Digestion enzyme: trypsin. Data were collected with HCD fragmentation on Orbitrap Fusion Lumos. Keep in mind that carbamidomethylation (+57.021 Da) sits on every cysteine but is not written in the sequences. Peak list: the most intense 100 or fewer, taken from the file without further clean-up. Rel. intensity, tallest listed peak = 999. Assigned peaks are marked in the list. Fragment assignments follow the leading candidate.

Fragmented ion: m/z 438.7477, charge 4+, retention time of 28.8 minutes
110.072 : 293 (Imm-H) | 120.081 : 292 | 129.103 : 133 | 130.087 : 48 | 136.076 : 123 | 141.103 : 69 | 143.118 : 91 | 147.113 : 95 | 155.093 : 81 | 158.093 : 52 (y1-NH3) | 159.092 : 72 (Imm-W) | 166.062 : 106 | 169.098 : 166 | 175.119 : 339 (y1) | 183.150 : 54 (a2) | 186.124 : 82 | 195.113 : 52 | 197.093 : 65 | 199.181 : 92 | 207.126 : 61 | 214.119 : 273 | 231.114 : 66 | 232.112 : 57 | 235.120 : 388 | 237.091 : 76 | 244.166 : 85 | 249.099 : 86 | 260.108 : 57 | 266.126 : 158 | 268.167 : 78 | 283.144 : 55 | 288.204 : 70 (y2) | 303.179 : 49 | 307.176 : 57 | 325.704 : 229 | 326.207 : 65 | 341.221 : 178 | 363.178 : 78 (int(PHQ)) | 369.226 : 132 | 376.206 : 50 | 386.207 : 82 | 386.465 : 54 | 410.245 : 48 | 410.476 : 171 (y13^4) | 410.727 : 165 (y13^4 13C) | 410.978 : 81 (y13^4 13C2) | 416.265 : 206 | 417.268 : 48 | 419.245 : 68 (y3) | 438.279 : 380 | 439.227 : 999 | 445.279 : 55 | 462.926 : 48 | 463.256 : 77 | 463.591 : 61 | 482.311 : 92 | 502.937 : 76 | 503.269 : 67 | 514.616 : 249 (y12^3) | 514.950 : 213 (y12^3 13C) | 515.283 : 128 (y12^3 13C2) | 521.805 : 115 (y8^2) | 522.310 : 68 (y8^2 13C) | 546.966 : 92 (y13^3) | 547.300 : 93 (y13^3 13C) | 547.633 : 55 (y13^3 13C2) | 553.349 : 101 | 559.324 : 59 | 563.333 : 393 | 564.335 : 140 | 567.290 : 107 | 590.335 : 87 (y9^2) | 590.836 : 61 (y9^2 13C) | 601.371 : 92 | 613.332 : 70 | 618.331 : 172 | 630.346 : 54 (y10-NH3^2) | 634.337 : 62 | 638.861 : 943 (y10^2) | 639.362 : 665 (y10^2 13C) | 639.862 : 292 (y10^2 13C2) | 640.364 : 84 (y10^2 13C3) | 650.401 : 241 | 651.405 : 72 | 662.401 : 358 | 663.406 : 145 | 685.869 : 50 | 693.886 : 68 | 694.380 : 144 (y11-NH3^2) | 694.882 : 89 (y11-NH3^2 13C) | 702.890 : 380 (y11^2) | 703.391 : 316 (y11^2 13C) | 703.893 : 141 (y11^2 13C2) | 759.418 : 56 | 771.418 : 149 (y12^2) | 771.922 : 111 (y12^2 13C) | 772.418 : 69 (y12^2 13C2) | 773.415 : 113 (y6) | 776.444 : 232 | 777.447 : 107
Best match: LPHQPHLRPAWMIR
Confidence: very high
Elemental formula: C81H126N26O16S; Intensity explained: 42%; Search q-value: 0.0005; Observed mass: 1750.962 Da; Stretches of unproven order: L7-R8, P9-W11